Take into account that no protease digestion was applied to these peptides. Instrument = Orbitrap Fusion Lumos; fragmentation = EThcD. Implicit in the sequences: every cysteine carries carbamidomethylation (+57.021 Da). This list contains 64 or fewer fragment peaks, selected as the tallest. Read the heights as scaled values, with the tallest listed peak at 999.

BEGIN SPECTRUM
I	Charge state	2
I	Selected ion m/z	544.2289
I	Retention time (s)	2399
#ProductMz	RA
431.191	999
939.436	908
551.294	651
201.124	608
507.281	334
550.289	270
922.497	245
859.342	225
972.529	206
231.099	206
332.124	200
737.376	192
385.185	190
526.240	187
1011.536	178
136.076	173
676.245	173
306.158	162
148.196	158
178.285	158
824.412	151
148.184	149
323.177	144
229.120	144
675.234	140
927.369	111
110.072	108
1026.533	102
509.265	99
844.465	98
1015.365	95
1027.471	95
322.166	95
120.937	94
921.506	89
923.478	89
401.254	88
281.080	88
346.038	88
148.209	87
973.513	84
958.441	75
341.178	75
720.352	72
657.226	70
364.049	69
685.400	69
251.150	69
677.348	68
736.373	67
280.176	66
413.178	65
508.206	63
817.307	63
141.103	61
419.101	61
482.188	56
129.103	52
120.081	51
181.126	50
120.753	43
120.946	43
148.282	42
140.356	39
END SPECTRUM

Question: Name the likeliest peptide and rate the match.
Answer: DIPAHWSDM[+15.9949] [near certain, 99%]

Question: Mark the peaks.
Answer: 110.072 Imm-H; 201.124 a2+; 229.120 b2+; 281.080 y2+; 306.158 internal PAH; 550.289 c5-H+; 551.294 c5+; 675.234 z5+; 676.245 z5+H+; 720.352 b6+; 736.373 c6-H+; 737.376 c6+; 824.412 c7+; 859.342 y7+; 939.436 c8+

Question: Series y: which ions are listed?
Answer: y2 and y7.

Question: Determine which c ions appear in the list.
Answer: c5, c6, c7 and c8.

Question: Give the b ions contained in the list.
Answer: b2 and b6.

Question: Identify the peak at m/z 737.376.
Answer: m/z 737.376 is c6+: the first 6 residues (DIPAHW), charge 1+.